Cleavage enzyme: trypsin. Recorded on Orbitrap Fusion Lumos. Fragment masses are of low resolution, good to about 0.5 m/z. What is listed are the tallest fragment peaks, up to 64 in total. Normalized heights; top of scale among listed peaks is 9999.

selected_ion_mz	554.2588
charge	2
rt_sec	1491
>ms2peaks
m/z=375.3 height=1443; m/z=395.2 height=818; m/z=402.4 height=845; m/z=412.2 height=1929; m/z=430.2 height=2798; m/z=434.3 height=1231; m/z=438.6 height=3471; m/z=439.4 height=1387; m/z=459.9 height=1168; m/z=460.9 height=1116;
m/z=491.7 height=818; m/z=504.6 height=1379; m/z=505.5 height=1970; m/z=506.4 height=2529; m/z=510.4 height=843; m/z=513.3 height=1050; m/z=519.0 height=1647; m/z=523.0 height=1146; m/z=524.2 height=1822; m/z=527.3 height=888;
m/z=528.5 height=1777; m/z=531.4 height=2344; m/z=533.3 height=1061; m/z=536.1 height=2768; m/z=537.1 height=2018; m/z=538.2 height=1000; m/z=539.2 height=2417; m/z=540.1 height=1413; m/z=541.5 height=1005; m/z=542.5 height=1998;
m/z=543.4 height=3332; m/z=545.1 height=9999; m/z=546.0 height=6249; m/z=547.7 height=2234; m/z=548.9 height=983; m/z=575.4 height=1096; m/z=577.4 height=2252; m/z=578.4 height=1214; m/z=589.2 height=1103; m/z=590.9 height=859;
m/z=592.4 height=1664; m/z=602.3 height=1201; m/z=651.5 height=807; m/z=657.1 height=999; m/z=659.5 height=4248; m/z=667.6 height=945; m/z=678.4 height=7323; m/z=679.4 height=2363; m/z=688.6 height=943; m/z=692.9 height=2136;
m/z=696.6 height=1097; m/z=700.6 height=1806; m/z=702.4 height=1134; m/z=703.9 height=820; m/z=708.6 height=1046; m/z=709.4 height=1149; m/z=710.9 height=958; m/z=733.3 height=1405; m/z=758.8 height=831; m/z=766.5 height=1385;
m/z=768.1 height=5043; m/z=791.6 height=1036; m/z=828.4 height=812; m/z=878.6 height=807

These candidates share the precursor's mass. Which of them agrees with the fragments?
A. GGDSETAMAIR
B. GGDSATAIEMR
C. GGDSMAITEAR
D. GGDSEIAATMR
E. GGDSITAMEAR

Option E.

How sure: almost certain
Annotated peaks: y3 = 375.3, b5-H2O = 412.2, b5 = 430.2, y4 = 506.4, b6-H2O = 513.3, parent-H2O 2+ = 545.1, y5 = 577.4, b7 = 602.3, y6 = 678.4, y6 13C = 679.4, y7 = 791.6, y8 = 878.6